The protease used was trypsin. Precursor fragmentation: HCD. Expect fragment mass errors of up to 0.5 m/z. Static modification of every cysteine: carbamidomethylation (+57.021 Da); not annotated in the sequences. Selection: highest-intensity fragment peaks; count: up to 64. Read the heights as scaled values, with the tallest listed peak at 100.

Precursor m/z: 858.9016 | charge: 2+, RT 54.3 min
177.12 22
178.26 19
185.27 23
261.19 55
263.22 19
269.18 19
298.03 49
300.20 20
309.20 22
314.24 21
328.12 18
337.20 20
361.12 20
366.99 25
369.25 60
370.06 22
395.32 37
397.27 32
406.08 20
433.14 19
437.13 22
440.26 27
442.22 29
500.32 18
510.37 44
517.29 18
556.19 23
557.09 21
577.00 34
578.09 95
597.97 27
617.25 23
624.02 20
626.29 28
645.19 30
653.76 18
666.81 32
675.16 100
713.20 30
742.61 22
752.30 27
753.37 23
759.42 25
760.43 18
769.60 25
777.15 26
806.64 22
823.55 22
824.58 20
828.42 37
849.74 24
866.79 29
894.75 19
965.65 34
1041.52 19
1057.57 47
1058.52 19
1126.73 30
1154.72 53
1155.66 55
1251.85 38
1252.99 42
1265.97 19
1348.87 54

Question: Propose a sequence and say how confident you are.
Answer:
1) [Gln->pyro-Glu]-QDAAPPPPHAIEDGYR | firm

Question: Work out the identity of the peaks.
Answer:
- 675.16: y12^2
- 578.09: y10^2
- 369.25: b4
- 1348.87: y12
- 1154.72: y10
- 298.03: b3
- 1057.57: y9
- 510.37: y4
- 1251.85: y11
- 395.32: y3
- 965.65: b10
- 752.30: y6
- 370.06: b4+i
- 823.55: y7
- 1058.52: y9+i

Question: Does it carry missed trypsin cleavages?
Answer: Count: 0.

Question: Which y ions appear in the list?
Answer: y3, y4, y6, y7, y9, y10, y11 and y12.

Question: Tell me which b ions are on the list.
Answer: b3, b4 and b10.

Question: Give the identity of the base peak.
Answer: The ion observed at m/z 675.16 is y12^2. It represents the last 12 residues (PPPPHAIEDGYR), charge 2+.